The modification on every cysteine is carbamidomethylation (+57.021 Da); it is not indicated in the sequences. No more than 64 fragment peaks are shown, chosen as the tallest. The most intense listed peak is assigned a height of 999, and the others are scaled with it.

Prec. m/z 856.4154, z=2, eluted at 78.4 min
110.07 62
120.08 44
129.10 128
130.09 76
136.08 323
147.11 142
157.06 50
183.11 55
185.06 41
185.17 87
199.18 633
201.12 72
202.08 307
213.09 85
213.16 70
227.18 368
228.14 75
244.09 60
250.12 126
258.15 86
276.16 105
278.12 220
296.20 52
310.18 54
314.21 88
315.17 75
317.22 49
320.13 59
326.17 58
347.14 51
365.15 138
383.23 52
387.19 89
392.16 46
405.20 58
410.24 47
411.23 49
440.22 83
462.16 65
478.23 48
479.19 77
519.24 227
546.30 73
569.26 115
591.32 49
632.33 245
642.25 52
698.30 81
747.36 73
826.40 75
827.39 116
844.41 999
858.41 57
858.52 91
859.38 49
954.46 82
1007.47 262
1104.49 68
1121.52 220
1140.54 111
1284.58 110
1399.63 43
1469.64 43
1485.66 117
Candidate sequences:
#1 LLSNYNYPDLNEEK - 99%
Explained intensity: 83%; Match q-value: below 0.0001; Species: Candida albicans; Precursor neutral mass: 1710.816 Da; Order taken from the database: none
Marked peaks:
129.10	y1-H2O
130.09	y1-NH3
136.08	imm(Y)
147.11	y1
183.11	int(LS-H2O)
199.18	a2
201.12	int(LS)
202.08	int(SN)
213.09	int(PD)
227.18	b2
228.14	int(LN)
244.09	int(NE)
250.12	int(NY-CO)
258.15	y2-H2O
276.16	y2
278.12	int(NY)
296.20	b3-H2O
314.21	b3
315.17	int(LSN)
326.17	int(PDL)
347.14	int(SNY-H2O)
365.15	int(SNY)
387.19	y3-H2O
392.16	int(NYN)
405.20	y3
410.24	b4-H2O
411.23	b4-NH3
440.22	int(PDLN)
478.23	int(LSNY)
519.24	y4
569.26	int(PDLNE)
591.32	b5
632.33	y5
698.30	int(PDLNEE)
747.36	y6
826.40	y7-H2O
827.39	y7-NH3
844.41	y7
1007.47	y8
1104.49	y9-NH3
1121.52	y9
1284.58	y10
1485.66	y12

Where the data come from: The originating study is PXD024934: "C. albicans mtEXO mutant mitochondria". The biological source of the sample is Candida albicans. For digestion, trypsin was used. Instrument used: LTQ Orbitrap Elite. Fragmentation used: HCD.